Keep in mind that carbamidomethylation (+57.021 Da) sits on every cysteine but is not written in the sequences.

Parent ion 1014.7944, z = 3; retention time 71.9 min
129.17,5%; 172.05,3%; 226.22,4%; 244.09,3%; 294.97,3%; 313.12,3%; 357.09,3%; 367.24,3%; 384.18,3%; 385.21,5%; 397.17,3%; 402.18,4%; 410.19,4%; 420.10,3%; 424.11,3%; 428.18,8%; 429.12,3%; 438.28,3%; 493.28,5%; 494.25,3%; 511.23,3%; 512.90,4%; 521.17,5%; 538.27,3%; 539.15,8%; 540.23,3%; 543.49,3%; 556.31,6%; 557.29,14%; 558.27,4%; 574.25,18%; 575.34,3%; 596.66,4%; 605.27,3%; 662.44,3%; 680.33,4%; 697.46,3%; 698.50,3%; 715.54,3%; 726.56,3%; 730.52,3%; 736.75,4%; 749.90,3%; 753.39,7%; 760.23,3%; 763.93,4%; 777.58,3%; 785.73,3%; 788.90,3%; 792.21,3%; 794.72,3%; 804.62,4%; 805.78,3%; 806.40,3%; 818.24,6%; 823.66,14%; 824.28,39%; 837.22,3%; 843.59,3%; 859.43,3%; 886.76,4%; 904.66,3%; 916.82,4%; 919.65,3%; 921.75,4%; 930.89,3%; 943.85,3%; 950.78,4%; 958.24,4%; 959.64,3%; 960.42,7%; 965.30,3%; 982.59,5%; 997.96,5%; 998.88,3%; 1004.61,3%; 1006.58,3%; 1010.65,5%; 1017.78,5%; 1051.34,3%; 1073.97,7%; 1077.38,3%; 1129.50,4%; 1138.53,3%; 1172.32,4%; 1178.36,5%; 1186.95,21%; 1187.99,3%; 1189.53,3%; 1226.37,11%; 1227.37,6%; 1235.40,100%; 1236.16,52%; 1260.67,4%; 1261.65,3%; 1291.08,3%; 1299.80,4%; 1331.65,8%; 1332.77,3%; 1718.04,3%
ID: GDTGNEPPENLSDEAGKAAMNTYFSEGLK (prob. 99%)
Modifications: none | Mass error: +1.8 ppm | Explained intensity: 35% | Bonds covered: 6 of 28 | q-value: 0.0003 | Neutral mass: 3041.361 Da | Residues whose order the peaks leave open: G1-E6, P8-K17, M20-Y23, F24-K29
Fragment ions: 313.12 b4-H2O; 557.29 b6-NH3; 558.27 b6-NH3 M+1; 574.25 b6; 575.34 b6 M+1; 680.33 y6; 823.66 y23+++; 1186.95 y22++; 1189.53 y10; 1226.37 y23-H2O++; 1235.40 y23++; 1260.67 y11; 1261.65 y11 M+1; 1331.65 y12; 1332.77 y12 M+1

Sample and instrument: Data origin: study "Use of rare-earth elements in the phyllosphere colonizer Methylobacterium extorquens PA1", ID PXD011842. The biological source of the sample is Methylorubrum extorquens PA1. Conditions of this sample: strain: PA1; material: bacterial cells. Protease for the digest: trypsin. For these measurements the instrument was Orbitrap Fusion and fragmentation was done by HCD. Expect fragment mass errors of up to 0.5 m/z.